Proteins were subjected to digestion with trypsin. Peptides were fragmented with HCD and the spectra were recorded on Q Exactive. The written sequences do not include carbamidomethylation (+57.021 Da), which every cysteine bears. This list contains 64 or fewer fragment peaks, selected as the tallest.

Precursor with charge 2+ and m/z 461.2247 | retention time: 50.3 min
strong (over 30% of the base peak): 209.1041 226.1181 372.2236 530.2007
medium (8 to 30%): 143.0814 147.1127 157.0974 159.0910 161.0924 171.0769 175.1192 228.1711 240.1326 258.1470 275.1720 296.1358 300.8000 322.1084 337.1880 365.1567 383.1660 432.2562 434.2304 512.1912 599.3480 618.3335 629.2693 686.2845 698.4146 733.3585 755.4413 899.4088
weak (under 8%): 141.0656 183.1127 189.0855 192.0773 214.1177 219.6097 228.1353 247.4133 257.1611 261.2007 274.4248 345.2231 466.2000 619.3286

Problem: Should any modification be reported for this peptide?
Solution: No, there is none to report.

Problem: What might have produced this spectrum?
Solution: STDWSVAR
Confidence in the match: 99%

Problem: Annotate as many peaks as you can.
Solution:
  432.2562 y4
  618.3335 y5
  733.3585 y6
  171.0769 b2-H2O
  175.1192 y1
  161.0924 a2
  159.0910 imm. W
  189.0855 b2
  345.2231 y3
Another precursor seems to contribute: AHSSM(+15.99)VGVNLPQK (3+), giving y1 147.1127, b2 209.1041, y2 275.1720, b3 296.1358, y3 372.2236, b4 383.1660, b5 530.2007, y5 599.3480, b6 629.2693, y6 698.4146, y7 755.4413